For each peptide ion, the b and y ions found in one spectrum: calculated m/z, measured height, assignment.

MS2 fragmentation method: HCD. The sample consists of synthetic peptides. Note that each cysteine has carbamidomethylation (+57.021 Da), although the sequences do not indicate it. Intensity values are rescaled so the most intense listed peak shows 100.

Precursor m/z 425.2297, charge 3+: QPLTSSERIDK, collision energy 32
147.113	46	y1
226.119	7	b2
262.140	18	y2
266.166	4	y4²⁺
330.687	3	y5²⁺
339.203	1	b3
374.203	23	y6²⁺
375.224	5	y3
417.719	95	y7²⁺
440.250	2	b4
450.233	10	b8²⁺
468.243	100	y8²⁺
506.775	8	b9²⁺
524.785	26	y9²⁺
531.325	15	y4
564.288	75	b10²⁺
573.312	6	y10²⁺
660.367	17	y5
747.400	47	y6
834.432	57	y7
899.458	1	b8
935.479	23	y8
1048.563	2	y9

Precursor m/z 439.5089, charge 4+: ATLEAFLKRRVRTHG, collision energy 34
173.092	29	b2
213.098	5	y2
423.927	2	y10³⁺
447.606	34	y11³⁺
490.620	53	y12³⁺
528.314	100	y13³⁺
561.852	4	y9²⁺
561.997	39	y14³⁺
569.315	3	y5
635.386	7	y10²⁺
670.905	18	y11²⁺
735.426	29	y12²⁺
791.968	2	y13²⁺

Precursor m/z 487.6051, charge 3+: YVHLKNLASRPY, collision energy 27
182.081	70	y1
263.139	11	b2
279.134	6	y2
297.156	1	y5²⁺
321.192	2	b5²⁺
353.698	2	y6²⁺
378.214	7	b6²⁺
434.756	9	b7²⁺
470.274	7	b8²⁺
474.767	6	y8²⁺
513.282	6	b4
522.267	58	y4
531.309	13	y9²⁺
591.841	8	b10²⁺
593.304	70	y5
599.838	100	y10²⁺
641.377	7	b5
649.372	14	y11²⁺
706.388	19	y6
755.420	6	b6
820.431	13	y7
948.526	13	y8
1061.610	2	y9

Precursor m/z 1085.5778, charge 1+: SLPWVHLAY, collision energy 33
182.081	4	y1
201.123	8	b2
298.176	21	b3
366.202	3	y3
484.255	26	b4
503.261	100	y4
583.324	34	b5
602.330	18	y5
720.383	88	b6
833.467	57	b7
885.462	46	y7
904.504	26	b8

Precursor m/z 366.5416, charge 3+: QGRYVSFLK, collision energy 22
147.113	26	y1
204.136	3	y3²⁺
247.652	8	y4²⁺
253.130	1	b4²⁺
260.197	23	y2
297.186	1	y5²⁺
302.664	1	b5²⁺
346.180	1	b6²⁺
407.265	25	y3
419.714	1	b7²⁺
456.769	1	y7²⁺
476.256	7	b8²⁺
485.279	35	y8²⁺
494.297	100	y4
505.252	2	b4
593.366	5	y5
604.320	1	b5
691.352	1	b6
756.429	1	y6
838.421	5	b7

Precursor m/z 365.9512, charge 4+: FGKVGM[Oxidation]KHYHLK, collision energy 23
147.113	8	y1
199.132	1	y3²⁺
205.097	1	b2
260.197	3	y2
280.663	4	y4²⁺
301.162	1	b8³⁺
333.192	3	b3
349.193	4	y5²⁺
355.516	1	b9³⁺
376.871	1	y9³⁺
382.710	1	b7²⁺
397.256	2	y3
401.203	2	b10³⁺
413.240	1	y6²⁺
419.569	6	y10³⁺
438.576	100	y11³⁺
451.239	1	b8²⁺
486.758	1	y7²⁺
515.269	7	y8²⁺
560.319	3	y4
564.803	16	y9²⁺
601.300	1	b10²⁺
697.378	1	y5

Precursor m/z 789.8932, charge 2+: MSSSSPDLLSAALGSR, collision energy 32
175.119	8	y1
219.080	14	b2
262.151	1	y2
306.112	6	b3
319.172	12	y3
393.144	1	b4
432.257	8	y4
480.176	3	b5
503.294	12	y5
550.309	10	y11²⁺
574.331	13	y6
593.825	3	y12²⁺
661.363	50	y7
774.447	27	y8
887.531	21	y9
1002.558	10	y10
1099.611	100	y11
1186.643	19	y12
1273.675	10	y13
1360.707	8	y14
1447.739	3	y15

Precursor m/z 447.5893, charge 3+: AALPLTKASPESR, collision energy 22
143.081	7	b2
175.119	1	y1
244.627	2	y4²⁺
256.166	8	b3
262.151	2	y2
288.143	1	y5²⁺
348.226	1	b7²⁺
353.218	1	b4
383.745	1	b8²⁺
387.709	1	y7²⁺
391.194	1	y3
427.261	1	b9²⁺
438.233	4	y8²⁺
466.302	1	b5
488.246	4	y4
494.775	4	y9²⁺
543.301	100	y10²⁺
567.350	1	b6
575.278	2	y5
599.843	15	y11²⁺
635.362	4	y12²⁺
646.315	2	y6
695.445	1	b7
766.482	1	b8
774.410	1	y7
853.514	1	b9
875.458	1	y8
988.542	1	y9

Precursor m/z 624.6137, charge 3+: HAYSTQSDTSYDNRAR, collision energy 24
175.119	3	y1
209.103	43	b2
258.654	10	y4²⁺
372.167	5	b3
491.739	18	y8²⁺
516.300	2	y4
549.252	2	y9²⁺
656.797	2	y11²⁺
707.321	5	y12²⁺
750.837	23	y13²⁺
832.369	100	y14²⁺
867.888	46	y15²⁺
890.364	8	b8
1356.534	3	b12

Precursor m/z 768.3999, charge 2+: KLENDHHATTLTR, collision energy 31
175.119	26	y1
276.167	10	y2
371.229	14	b3
389.251	6	y3
468.754	17	y8²⁺
490.298	15	y4
574.278	7	b10²⁺
583.289	31	y10²⁺
591.346	27	y5
600.299	64	b5
647.810	73	y11²⁺
662.383	57	y6
704.352	76	y12²⁺
737.358	35	b6
799.442	87	y7
874.417	24	b7
936.501	100	y8
945.454	19	b8
1046.501	11	b9
1051.528	16	y9
1165.571	29	y10
1294.613	20	y11
1407.698	8	y12